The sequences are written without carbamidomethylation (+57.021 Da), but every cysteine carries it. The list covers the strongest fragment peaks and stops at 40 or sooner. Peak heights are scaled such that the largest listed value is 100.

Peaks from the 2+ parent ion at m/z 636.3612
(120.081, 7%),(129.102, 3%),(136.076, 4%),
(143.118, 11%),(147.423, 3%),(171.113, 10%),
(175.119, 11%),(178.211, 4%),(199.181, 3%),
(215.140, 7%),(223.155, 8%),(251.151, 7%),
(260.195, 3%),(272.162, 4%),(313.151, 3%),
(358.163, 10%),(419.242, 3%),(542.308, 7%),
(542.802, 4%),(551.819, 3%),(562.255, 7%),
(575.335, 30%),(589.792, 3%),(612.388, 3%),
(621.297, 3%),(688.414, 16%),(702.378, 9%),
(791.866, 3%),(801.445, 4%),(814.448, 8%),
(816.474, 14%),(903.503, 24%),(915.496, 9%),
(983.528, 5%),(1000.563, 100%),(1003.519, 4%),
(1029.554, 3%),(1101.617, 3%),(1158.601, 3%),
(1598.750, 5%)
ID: GLTPSQIGVMLR [0.99]
Modifications: none
Molecular formula: C55H98N16O16S
Calculated monoisotopic mass: 1270.7067 Da
Intensity explained: 68%
Bond coverage: 8 of 11
Organism: Spodoptera frugiperda
Measured neutral mass: 1270.708 Da
Annotation: {"a2": 143.118, "b2": 171.113, "y1": 175.119, "internal LT": 215.140, "b3": 272.162, "internal PSQ": 313.151, "y3": 419.242, "y10-H2O^2": 542.308, "y10-NH3^2": 542.802, "y5": 575.335, "y6": 688.414, "y7": 816.474, "y8": 903.503, "y9-NH3": 983.528, "y9": 1000.563, "y10": 1101.617}

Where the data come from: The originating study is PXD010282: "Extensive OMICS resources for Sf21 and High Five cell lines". The study's record names Spodoptera frugiperda and Trichoplusia ni. The sample: strain: High Five; material: cells; extract: tryptic peptides, high pH reversed-phase prefractionated; method: MaxQuant Andromeda peak list, HCD FTMS. Digested with trypsin. The peak lists were processed by MaxQuant, which moves fragments of known charge to their 1+ m/z.